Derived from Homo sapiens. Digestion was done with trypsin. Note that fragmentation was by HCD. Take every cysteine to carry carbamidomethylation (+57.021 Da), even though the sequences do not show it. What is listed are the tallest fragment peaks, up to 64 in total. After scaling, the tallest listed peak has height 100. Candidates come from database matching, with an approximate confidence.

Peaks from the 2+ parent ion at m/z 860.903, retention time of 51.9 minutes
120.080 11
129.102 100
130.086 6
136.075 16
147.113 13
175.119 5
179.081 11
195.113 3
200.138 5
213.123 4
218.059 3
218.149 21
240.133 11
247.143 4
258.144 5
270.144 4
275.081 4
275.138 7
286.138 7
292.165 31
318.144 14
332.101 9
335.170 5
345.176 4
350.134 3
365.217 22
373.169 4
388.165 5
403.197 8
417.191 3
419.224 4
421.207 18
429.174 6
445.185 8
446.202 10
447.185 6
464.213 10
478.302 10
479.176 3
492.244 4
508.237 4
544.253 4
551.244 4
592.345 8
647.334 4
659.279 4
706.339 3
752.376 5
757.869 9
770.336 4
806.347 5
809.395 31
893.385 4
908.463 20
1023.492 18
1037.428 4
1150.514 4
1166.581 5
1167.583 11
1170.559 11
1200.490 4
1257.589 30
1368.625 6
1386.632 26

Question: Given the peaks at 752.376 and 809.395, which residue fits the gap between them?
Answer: The gap amounts to 57.019; the matching residue is glycine (G) at residue mass 57.021.

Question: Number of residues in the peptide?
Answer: 14 residues.

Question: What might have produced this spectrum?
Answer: [Carbamyl]-YKESFDVGCNLFAK
Confidence in the match: 0.99

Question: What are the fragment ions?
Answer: 129.102: y1-H2O, 809.395: y7, 1257.589: y11, 1386.632: y12, 365.217: y3, 218.149: y2, 908.463: y8, 1023.492: y9, 136.075: Y immonium, 318.144: b2-NH3, 147.113: y1, 179.081: a1, 1170.559: y10, 240.133: internal KE-H2O, 120.080: F immonium, 464.213: b3, 446.202: b3-H2O, 478.302: y4, 332.101: internal GCN, 757.869: y13²⁺, 445.185: internal GCNL, 592.345: y5, 130.086: y1-NH3, 1368.625: y12-H2O, 447.185: b3-NH3, 335.170: b2, 388.165: internal CNL, 200.138: y2-H2O, 258.144: internal KE, 752.376: y6, 551.244: b4, 345.176: internal KES, 275.081: internal CN, 492.244: internal KESF, 479.176: internal ESFD, 350.134: internal SFD, 218.059: internal GC

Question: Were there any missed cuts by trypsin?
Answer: The sequence shows 1: after K2.

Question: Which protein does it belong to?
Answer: Chloride intracellular channel protein 2 (CLIC2, O15247), residues 106 to 119.

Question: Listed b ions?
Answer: b2, b3 and b4.